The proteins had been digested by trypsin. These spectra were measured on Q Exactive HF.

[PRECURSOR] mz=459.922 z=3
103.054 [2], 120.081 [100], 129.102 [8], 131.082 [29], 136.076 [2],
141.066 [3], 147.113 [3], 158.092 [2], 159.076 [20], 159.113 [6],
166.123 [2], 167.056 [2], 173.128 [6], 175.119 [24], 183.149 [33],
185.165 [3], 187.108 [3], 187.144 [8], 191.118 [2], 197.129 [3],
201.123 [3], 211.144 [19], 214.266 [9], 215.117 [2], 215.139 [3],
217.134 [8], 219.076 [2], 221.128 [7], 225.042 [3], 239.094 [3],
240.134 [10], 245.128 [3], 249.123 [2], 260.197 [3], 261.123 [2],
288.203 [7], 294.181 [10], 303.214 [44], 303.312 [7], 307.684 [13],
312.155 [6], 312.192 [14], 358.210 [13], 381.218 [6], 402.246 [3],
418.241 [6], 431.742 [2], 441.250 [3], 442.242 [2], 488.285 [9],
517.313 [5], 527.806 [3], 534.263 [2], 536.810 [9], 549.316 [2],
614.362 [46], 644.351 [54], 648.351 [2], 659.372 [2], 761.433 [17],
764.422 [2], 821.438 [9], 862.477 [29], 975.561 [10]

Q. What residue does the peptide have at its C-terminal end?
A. Arginine [R].

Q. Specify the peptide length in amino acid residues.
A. 12 amino acid residues.

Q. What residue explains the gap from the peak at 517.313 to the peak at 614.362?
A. The spacing comes out at 97.049. That corresponds to proline (P), residue mass 97.053.

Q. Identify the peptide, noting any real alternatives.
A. {"SAFPLTFPVDKR": 0.99}

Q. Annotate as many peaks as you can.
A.
175.119  y1 +R
303.214  y2 +K
418.241  y3 +D
517.313  y4 +V
614.362  y5 +P
307.684  y5 2+
761.433  y6 +F
381.218  y6 2+
862.477  y7 +T
431.742  y7 2+
975.561  y8 +L
488.285  y8 2+
536.810  y9 2+ +P
358.210  y9 3+
159.076  b2 +SA
158.092  y1-NH3
527.806  y9-H2O 2+
141.066  b2-H2O
131.082  a2
183.149  internal PL-CO
187.144  internal LT-CO
197.129  internal PV
211.144  internal PL
215.139  internal LT
217.134  internal FP-CO
221.128  internal TF-CO
245.128  internal FP
249.123  internal TF
294.181  internal PLT-H2O
312.155  internal PVD
312.192  internal PLT
120.081  imm F